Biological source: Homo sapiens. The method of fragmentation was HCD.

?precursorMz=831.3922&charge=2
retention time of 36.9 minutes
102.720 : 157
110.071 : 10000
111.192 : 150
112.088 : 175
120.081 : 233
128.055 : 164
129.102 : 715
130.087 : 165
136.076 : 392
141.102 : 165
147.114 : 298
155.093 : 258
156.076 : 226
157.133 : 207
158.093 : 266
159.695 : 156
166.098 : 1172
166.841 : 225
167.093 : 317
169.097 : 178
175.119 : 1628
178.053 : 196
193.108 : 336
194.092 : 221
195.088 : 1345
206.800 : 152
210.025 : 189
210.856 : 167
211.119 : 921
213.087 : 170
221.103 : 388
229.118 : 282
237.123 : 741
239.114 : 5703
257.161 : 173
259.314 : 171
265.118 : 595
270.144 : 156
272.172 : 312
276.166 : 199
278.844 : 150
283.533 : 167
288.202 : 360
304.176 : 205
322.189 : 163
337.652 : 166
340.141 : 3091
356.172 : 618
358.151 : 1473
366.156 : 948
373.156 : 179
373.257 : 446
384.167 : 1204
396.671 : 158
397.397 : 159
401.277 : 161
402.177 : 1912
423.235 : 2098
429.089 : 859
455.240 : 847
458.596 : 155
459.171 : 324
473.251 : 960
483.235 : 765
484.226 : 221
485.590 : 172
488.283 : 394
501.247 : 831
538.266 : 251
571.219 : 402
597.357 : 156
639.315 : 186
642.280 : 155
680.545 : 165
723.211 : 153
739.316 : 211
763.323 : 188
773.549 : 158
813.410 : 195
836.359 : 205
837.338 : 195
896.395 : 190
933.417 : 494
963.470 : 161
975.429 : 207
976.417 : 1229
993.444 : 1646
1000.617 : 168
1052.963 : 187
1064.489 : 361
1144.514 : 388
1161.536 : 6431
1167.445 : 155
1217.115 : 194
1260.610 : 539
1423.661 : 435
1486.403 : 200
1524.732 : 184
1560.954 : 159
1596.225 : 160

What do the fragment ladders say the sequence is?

Neutral mass 1660.770 Da (precursor m/z 831.3922, 2+).

y ladder from the C-terminus, baseline water + proton = 19.018:
y1 175.119: +156.101 = R
y2 276.166: +101.047 = T
y3 423.235: +147.069 = F
y4 538.266: +115.031 = D
y5 639.315: +101.049 = T
y7 896.395: +257.080 = maybe C(+57.02) + P; order not shown
y8 993.444: +97.049 = P
y9 1064.489: +71.045 = A
y10 1161.536: +97.047 = P
y11 1260.610: +99.074 = V
y12 1423.661: +163.051 = Y
Last y ion to whole peptide (MH+): 238.12 = maybe H + T; order not shown

With a proton (1.007) as the starting point, the b ladder from the N-terminus reads:
b2 239.114: +238.107 = maybe H + T; order not shown
b3 402.177: +163.063 = Y
b4 501.247: +99.070 = V

Combined: [gap 238.107]YVPAP[gap 257.080]TDFTR. These steps give only the mass of each gap.

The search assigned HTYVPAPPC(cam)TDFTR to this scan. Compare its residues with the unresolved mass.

HT weighs 238.107, for the gap of 238.107.
PC(cam) weighs 257.083, for the gap of 257.080.
The whole peptide comes to 1660.767 Da, against 1660.770 measured.

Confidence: high, 99%
Labelled peaks:
110.071,imm. H
1161.536,y10
239.114,b2
423.235,y3
402.177,b3
993.444,y8
175.119,y1
976.417,y8-17
384.167,b3-18
473.251,a4
211.119,a2
501.247,b4
483.235,b4-18
237.123,internal TY-28
265.118,internal TY
1260.610,y11
1423.661,y12
571.219,internal PPC(cam)TD
136.076,imm. Y
1144.514,y10-17
221.103,b2-18
1064.489,y9
158.093,y1-17
538.266,y4
120.081,imm. F
975.429,y8-18
276.166,y2
896.395,y7
639.315,y5
1524.732,y13
169.097,internal PA
112.088,imm. R-17
141.102,internal PA-28